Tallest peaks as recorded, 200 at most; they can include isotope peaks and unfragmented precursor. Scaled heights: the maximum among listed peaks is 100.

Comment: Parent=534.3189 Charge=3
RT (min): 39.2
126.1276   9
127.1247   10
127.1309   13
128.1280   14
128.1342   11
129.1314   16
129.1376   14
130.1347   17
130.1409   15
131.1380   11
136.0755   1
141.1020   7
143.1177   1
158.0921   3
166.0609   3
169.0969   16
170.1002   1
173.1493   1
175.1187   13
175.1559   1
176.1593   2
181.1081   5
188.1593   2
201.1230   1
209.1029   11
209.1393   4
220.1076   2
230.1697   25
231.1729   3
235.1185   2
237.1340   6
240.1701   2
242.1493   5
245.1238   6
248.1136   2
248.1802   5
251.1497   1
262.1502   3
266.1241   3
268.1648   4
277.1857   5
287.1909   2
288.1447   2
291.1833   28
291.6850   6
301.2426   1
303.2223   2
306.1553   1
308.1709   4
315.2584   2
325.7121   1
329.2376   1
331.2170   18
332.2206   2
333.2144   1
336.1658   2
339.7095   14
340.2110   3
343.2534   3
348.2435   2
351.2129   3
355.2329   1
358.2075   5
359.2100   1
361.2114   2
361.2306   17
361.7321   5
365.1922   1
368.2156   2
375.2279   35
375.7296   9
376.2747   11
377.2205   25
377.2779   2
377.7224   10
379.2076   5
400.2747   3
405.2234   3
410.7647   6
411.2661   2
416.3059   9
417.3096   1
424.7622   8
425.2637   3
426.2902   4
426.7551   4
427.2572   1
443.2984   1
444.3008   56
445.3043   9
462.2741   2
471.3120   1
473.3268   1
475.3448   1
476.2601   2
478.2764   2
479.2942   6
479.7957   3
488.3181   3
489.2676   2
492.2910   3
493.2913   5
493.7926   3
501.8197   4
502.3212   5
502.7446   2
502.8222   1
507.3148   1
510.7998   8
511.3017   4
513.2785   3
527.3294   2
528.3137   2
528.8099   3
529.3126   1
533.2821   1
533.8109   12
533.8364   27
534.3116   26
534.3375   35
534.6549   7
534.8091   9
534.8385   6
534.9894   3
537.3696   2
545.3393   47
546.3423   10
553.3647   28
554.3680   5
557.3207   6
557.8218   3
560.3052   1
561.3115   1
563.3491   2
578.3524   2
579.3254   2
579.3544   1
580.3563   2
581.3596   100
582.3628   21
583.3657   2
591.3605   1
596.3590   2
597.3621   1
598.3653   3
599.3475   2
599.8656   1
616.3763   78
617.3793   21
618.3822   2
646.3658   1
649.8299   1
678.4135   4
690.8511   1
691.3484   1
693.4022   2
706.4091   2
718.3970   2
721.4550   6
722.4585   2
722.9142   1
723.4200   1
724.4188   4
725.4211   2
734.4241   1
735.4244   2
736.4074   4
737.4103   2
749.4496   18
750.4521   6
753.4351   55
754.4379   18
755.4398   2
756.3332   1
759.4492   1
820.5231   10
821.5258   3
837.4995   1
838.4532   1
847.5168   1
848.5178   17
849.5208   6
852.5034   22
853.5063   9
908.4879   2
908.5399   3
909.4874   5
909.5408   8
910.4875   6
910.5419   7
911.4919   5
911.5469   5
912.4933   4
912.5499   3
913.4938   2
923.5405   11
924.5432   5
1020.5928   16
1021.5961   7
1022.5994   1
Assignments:
y1 +R 175.1187
y2 +S 262.1502
y4 +IL 488.3181
y5 +G 545.3393
y6 +A 616.3763
y7 +H 753.4351
y7++ 377.2205
y8 +V 852.5034
y8++ 426.7551
y9 +A 923.5405
y9++ 462.2741
y10 +P 1020.5928
y10++ 510.7998
y11++ +H 579.3254
b1 +(tmt)-T 331.2170
b2 +L 444.3008
b3 +H 581.3596
b3++ 291.1833
b4 +P 678.4135
b4++ 339.7095
b5 +A 749.4496
b6 +V 848.5178
b6++ 424.7622
b7++ +H 493.2913
b8++ +A 528.8099
b9++ +G 557.3207
y1-NH3 158.0921
y2-NH3 245.1238
y3-NH3 358.2075
y5-H2O 527.3294
y6-H2O 598.3653
y6-NH3 599.3475
y7-H2O 735.4244
y7-NH3 736.4074
y7-H2O++ 368.2156
b2-H2O 426.2902
b3-H2O 563.3491
a1 303.2223
a2 416.3059
a3 553.3647
a5 721.4550
a6 820.5231
parent-H2O+++ 528.3137
internal-PA-CO 141.1020
internal-PA 169.0969
internal-HA-CO 181.1081
internal-LS 201.1230
internal-HA 209.1029
internal-VH-CO 209.1393
internal-HP 235.1185
internal-VH 237.1340
internal-AGI 242.1493
internal-LH 251.1497
internal-HAG 266.1241
internal-PAV 268.1648
internal-HPA 306.1553
internal-AVH 308.1709
internal-AGIL 355.2329
internal-VHAG 365.1922
internal-AVHA 379.2076
internal-HPAV 405.2234
internal-PAVHA 476.2601
internal-PAVHAG 533.2821
whole tag 230.1697
tag reporter 126.1276
tag reporter 127.1247
tag reporter 127.1309
tag reporter 128.1280
tag reporter 128.1342
tag reporter 129.1314
tag reporter 129.1376
tag reporter 130.1347
tag reporter 130.1409
tag reporter 131.1380
internal-PA iso1 170.1002
whole tag iso1 231.1729
b3++ iso1 291.6850
b1 iso1 332.2206
b4++ iso1 340.2110
y3-NH3 iso1 359.2100
y7++ iso1 377.7224
a2 iso1 417.3096
b6++ iso1 425.2637
y8++ iso1 427.2572
b2 iso1 445.3043
b7++ iso1 493.7926
y10++ iso1 511.3017
b8++ iso1 529.3126
y5 iso1 546.3423
a3 iso1 554.3680
b9++ iso1 557.8218
b3 iso1 582.3628
b3 iso2 583.3657
y6 iso1 617.3793
y6 iso2 618.3822
a5 iso1 722.4585
y7-NH3 iso1 737.4103
b5 iso1 750.4521
y7 iso1 754.4379
y7 iso2 755.4398
a6 iso1 821.5258
b6 iso1 849.5208
y8 iso1 853.5063
y9 iso1 924.5432
y10 iso1 1021.5961
y10 iso2 1022.5994
Call: (tmt)-TLHPAVHAGILSR 99%
Chemical formula: C69[13C]4H122N21[15N]O18
Error: -3.9 ppm
Matched intensity: 73%
Cleavages seen: 11 of 12
Organism: Drosophila melanogaster
Order not shown by the fragments: none

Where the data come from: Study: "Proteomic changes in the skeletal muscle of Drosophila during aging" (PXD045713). Origin (species): Drosophila melanogaster. Sample conditions: run type: fraction series; strain: w1118; material: thorax (skeletal muscle), male; mixed conditions: age 1 week and 8 weeks; fraction: 3. The peptides result from digestion with trypsin. Setup: Orbitrap Fusion, HCD.